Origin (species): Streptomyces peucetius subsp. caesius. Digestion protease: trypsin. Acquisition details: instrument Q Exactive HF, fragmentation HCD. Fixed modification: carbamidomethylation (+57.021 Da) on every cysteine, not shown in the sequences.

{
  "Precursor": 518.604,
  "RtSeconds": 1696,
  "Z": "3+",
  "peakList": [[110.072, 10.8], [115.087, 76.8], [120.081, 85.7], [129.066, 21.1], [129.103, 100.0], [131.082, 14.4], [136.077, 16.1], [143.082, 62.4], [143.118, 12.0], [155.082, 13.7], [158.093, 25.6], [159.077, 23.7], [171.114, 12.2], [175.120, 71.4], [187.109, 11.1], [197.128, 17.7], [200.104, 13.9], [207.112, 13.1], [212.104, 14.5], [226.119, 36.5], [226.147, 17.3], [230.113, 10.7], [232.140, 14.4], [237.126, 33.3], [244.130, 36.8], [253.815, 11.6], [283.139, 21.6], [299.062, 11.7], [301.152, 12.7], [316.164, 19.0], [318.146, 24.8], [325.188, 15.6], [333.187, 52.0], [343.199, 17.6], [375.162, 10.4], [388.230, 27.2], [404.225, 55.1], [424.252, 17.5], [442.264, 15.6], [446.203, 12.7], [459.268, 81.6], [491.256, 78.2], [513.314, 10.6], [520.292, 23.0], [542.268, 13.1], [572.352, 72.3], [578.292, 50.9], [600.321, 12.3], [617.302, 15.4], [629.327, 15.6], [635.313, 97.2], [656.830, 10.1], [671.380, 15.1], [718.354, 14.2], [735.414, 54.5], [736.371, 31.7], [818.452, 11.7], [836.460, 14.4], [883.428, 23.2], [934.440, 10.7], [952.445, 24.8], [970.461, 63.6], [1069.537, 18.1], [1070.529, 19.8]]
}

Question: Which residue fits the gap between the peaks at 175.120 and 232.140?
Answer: Difference 57.020, in line with glycine (G) (residue mass 57.021).

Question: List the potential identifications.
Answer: {"AAVDKVSFTGSSATGR": "99%"}

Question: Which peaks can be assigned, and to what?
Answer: 115.087 (a2); 120.081 (immonium F); 131.082 (int. TG-CO); 143.082 (b2); 143.118 (int. AV-CO); 158.093 (y1-NH3); 159.077 (int. TG); 171.114 (int. AV); 175.120 (y1); 187.109 (int. VS); 212.104 (int. ATG-H2O); 230.113 (int. ATG); 232.140 (y2); 237.126 (y5-H2O++); 244.130 (int. DK); 316.164 (y3-NH3); 333.187 (y3); 343.199 (int. VDK); 404.225 (y4); 442.264 (int. VDKV); 491.256 (y5); 578.292 (y6); 617.302 (y7-H2O); 635.313 (y7); 656.830 (y13++); 671.380 (b7); 718.354 (y8-H2O); 736.371 (y8); 818.452 (b8); 883.428 (y9); 952.445 (y10-H2O); 970.461 (y10); 1069.537 (y11)